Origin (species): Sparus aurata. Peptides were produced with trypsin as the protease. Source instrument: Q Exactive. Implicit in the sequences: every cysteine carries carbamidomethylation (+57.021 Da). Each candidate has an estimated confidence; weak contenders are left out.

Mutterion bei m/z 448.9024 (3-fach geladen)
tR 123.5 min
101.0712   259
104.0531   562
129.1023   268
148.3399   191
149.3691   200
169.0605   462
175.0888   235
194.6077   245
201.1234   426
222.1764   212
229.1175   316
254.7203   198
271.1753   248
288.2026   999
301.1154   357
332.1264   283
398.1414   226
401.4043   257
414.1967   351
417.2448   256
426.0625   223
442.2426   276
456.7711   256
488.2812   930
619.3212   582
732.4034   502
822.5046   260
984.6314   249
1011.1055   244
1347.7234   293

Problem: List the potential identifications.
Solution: GQDLAQLMAEIR (99%)

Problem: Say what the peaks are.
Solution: [(101.0712, "imm Q"), (104.0531, "imm M"), (169.0605, "b2-NH3+"), (201.1234, "internal DL-CO"), (229.1175, "internal DL"), (271.1753, "y2-NH3+"), (288.2026, "y2+"), (301.1154, "b3+"), (332.1264, "internal MAE"), (414.1967, "b4+"), (417.2448, "y3+"), (488.2812, "y4+"), (619.3212, "y5+"), (732.4034, "y6+")]

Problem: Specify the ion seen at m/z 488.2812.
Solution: mz=488.2812; ion=y4+; description=the last 4 residues (AEIR), charge 1+